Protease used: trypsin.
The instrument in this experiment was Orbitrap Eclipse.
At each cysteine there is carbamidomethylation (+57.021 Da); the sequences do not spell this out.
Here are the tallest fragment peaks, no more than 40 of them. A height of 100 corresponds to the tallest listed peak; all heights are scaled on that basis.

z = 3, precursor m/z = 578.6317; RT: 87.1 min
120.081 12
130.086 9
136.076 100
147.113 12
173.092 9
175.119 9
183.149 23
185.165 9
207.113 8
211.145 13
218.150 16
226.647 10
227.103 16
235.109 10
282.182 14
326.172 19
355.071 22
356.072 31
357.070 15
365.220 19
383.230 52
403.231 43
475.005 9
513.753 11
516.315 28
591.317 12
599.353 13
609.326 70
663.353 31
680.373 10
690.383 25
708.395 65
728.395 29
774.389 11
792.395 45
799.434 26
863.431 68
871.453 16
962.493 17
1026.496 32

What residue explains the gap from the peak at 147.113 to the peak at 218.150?
It works out to 71.037, which fits alanine (A) (residue mass 71.037).

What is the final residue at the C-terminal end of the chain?
Lysine, written K.

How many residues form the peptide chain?
The peptide has 16 residues.

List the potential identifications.
PIATPEVYAEM(ox)LGQAK
Estimated probability: 99%
Runners-up: none

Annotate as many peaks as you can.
[(147.11, "y1"), (218.15, "y2"), (403.23, "y4"), (516.32, "y5"), (663.35, "y6"), (792.40, "y7"), (863.43, "y8"), (1026.50, "y9"), (513.75, "y9++"), (211.15, "b2"), (282.18, "b3"), (383.23, "b4"), (609.33, "b6"), (708.40, "b7"), (871.45, "b8"), (130.09, "y1-NH3"), (599.35, "y6-CH4SO"), (728.40, "y7-CH4SO"), (774.39, "y7-H2O"), (799.43, "y8-CH4SO"), (962.49, "y9-CH4SO"), (365.22, "b4-H2O"), (591.32, "b6-H2O"), (690.38, "b7-H2O"), (183.15, "a2"), (173.09, "int AT"), (207.11, "int YA-CO"), (227.10, "int PE"), (235.11, "int YA"), (326.17, "int PEV"), (136.08, "Imm-Y")]

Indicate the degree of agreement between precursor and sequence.
We calculate m/z 578.6308, so the error is +1.6 ppm.